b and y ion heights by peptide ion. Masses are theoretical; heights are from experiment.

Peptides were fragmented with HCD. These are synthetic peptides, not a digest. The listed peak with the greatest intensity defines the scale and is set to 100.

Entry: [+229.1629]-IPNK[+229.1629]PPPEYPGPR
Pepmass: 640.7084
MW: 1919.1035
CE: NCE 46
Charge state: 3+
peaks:
175.119=23 y(1)
272.172=11 y(2)
329.193=5 y(3)
343.254=100 b(1)
408.206=4 y(7)^2+
426.246=52 y(4)
440.307=4 b(2)
456.308=52 b(4)^2+
456.732=8 y(8)^2+
504.834=7 b(5)^2+
505.259=1 y(9)^2+
553.360=3 b(6)^2+
554.350=12 b(3)
589.309=71 y(5)
666.408=11 b(8)^2+
683.888=3 y(10)^2+
718.352=7 y(6)
740.909=2 y(11)^2+
789.435=6 y(12)^2+
815.405=31 y(7)
911.608=3 b(4)
912.457=38 y(8)
1009.510=66 y(9)
1366.768=1 y(10)
1480.811=1 y(11)

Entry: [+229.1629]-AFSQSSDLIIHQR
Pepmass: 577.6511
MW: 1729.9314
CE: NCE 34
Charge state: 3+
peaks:
175.119=16 y(1)
220.622=16 y(3)^2+
277.164=15 y(4)^2+
301.207=9 b(1)
303.178=19 y(2)
333.706=8 y(5)^2+
390.248=10 y(6)^2+
440.236=57 y(3)
447.761=2 y(7)^2+
448.276=24 b(2)
491.277=3 y(8)^2+
535.308=28 b(3)
553.320=100 y(4)
663.366=33 b(4)
666.405=54 y(5)
714.888=2 b(11)^2+
750.398=10 b(5)
778.917=2 b(12)^2+
779.489=18 y(6)
837.430=4 b(6)
894.516=19 y(7)
952.457=62 b(7)
981.548=12 y(8)
1065.541=21 b(8)
1068.580=10 y(9)
1178.625=6 b(9)

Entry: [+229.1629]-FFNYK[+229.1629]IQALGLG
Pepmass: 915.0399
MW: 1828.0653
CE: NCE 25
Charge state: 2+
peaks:
189.123=1 y(2)
246.145=1 y(3)
359.229=2 y(4)
377.239=10 b(1)
430.266=2 y(5)
524.307=5 b(2)
558.325=3 y(6)
636.381=12 b(6)^2+
638.350=3 b(3)
671.409=1 y(7)
700.411=32 b(7)^2+
735.929=50 b(8)^2+
792.471=100 b(9)^2+
801.413=3 b(4)
820.982=67 b(10)^2+
877.524=100 b(11)^2+
1028.667=3 y(8)
1158.671=2 b(5)
1191.730=2 y(9)
1271.755=3 b(6)
1305.773=2 y(10)
1399.814=2 b(7)
1452.841=2 y(11)

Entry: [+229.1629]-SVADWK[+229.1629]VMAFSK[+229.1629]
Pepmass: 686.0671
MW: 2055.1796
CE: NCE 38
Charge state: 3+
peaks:
317.202=26 b(1)
376.276=31 y(1)
416.271=23 b(2)
456.265=1 y(6)^2+
463.308=27 y(2)
487.308=15 b(3)
573.340=49 b(6)^2+
602.335=100 b(4)
610.376=33 y(3)
622.874=38 b(7)^2+
634.894=9 y(7)^2+
681.413=39 y(4)
688.394=33 b(8)^2+
723.913=26 b(9)^2+
727.933=100 y(8)^2+
785.447=9 y(9)^2+
788.414=8 b(5)
797.447=12 b(10)^2+
812.454=41 y(5)
820.965=11 y(10)^2+
840.963=5 b(11)^2+
870.500=8 y(11)^2+
911.522=24 y(6)
1145.672=3 b(6)
1244.740=2 b(7)

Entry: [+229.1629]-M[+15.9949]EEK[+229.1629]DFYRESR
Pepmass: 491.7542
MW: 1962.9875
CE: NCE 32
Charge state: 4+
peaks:
175.119=3 y(1)
262.151=17 y(2)
391.194=5 y(3)
429.217=100 y(6)^2+
443.909=7 y(8)^3+
486.923=5 y(9)^3+
496.778=2 b(4)^2+
506.248=2 b(2)
529.937=7 y(10)^3+
547.295=9 y(4)
554.291=33 b(5)^2+
568.289=3 b(9)^3+
597.299=3 b(10)^3+
627.826=3 b(6)^2+

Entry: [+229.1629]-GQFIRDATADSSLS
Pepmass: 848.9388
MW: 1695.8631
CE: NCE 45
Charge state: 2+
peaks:
106.050=2 y(1)
219.134=9 y(2)
287.192=25 b(1)
415.250=69 b(2)
509.288=3 b(7)^2+
559.811=8 b(8)^2+
562.319=100 b(3)
595.330=6 b(9)^2+
652.843=61 b(10)^2+
675.403=45 b(4)
696.359=4 b(11)^2+
739.875=2 b(12)^2+
831.504=3 b(5)
946.531=5 b(6)
1017.568=1 b(7)
1118.616=2 b(8)
1304.680=7 b(10)
1391.712=1 b(11)

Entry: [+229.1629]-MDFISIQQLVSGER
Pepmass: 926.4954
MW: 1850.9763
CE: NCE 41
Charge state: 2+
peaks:
175.119=38 y(1)
304.162=3 y(2)
361.211=17 b(1)
448.215=13 y(4)
476.238=100 b(2)
547.283=7 y(5)
623.306=42 b(3)
660.367=7 y(6)
736.390=27 b(4)
788.426=6 y(7)
823.422=35 b(5)
916.485=7 y(8)
936.506=11 b(6)
1029.569=5 y(9)
1064.565=10 b(7)
1116.601=15 y(10)
1192.623=5 b(8)
1229.685=6 y(11)
1305.707=1 b(9)
1376.753=15 y(12)
1491.808=5 b(11)

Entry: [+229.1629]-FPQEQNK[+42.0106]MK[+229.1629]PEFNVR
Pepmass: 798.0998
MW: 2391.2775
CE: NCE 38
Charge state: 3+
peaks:
175.119=40 y(1)
274.187=6 y(2)
377.239=100 b(1)
388.230=7 y(3)
474.291=3 b(2)
535.299=26 y(4)
559.830=8 y(7)^2+
572.303=5 b(7)^2+
602.350=12 b(3)
625.350=6 y(8)^2+
664.341=3 y(5)
710.403=5 y(9)^2+
731.393=12 b(4)
761.394=54 y(6)
816.453=16 b(9)^2+
831.453=8 y(11)^2+
859.451=6 b(5)
895.975=6 y(12)^2+
929.500=4 b(11)^2+
960.004=3 y(13)^2+
973.494=6 b(6)
1008.530=43 y(14)^2+
1060.056=3 b(13)^2+
1109.590=6 b(14)^2+
1143.600=3 b(7)
1249.693=6 y(8)
1274.640=3 b(8)
1419.798=2 y(9)
1533.841=2 y(10)

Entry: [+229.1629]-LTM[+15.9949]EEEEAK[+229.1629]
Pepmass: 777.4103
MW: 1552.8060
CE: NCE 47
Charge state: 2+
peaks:
343.254=100 b(1)
376.276=67 y(1)
444.302=51 b(2)
447.313=63 y(2)
576.355=21 y(3)
705.398=16 y(4)
834.441=8 y(5)
963.483=5 y(6)

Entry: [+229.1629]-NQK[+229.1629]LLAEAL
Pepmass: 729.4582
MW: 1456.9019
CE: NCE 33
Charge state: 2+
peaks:
132.102=3 y(1)
203.139=4 y(2)
344.213=6 b(1)
471.810=26 b(4)^2+
528.352=54 b(5)^2+
563.871=46 b(6)^2+
628.392=100 b(7)^2+
629.387=14 y(6)
663.911=56 b(8)^2+
829.530=2 b(3)
942.614=1 b(4)
986.645=1 y(7)
1055.698=2 b(5)
1114.703=1 y(8)
1126.735=1 b(6)

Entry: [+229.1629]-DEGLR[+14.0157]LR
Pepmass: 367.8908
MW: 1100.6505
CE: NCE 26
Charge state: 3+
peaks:
175.119=29 y(1)
288.203=33 y(2)
314.716=57 y(5)^2+
345.197=60 b(1)
379.238=100 y(6)^2+
407.735=32 b(5)^2+
464.277=16 b(6)^2+
474.240=20 b(2)
531.261=37 b(3)
644.345=9 b(4)

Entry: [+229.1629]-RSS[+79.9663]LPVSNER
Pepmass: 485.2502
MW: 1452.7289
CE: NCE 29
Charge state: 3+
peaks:
175.119=28 y(1)
193.639=3 b(1)^2+
237.155=10 b(2)^2+
304.162=2 y(2)
320.654=42 b(3)^2+
351.182=27 y(6)^2+
377.197=3 b(4)^2+
407.725=2 y(7)^2+
418.204=4 y(3)
425.723=1 b(5)^2+
475.257=17 b(6)^2+
505.237=24 y(4)
575.795=3 b(8)^2+
604.305=11 y(5)
640.316=9 b(9)^2+
701.358=100 y(6)
814.442=17 y(7)

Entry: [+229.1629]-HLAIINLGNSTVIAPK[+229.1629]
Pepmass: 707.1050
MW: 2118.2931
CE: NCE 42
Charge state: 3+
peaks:
237.168=6 y(2)^2+
240.660=2 b(2)^2+
276.179=10 b(3)^2+
332.721=15 b(4)^2+
367.229=14 b(1)
376.276=31 y(1)
389.263=9 b(5)^2+
446.284=33 b(6)^2+
473.328=100 y(2)
480.313=18 b(2)
502.826=10 b(7)^2+
531.337=4 b(8)^2+
544.366=26 y(3)
551.350=47 b(3)
588.359=2 b(9)^2+
657.450=15 y(4)
664.434=44 b(4)
756.518=5 y(5)
777.518=16 b(5)
857.566=2 y(6)
891.561=16 b(6)
1004.645=4 b(7)
1061.667=3 b(8)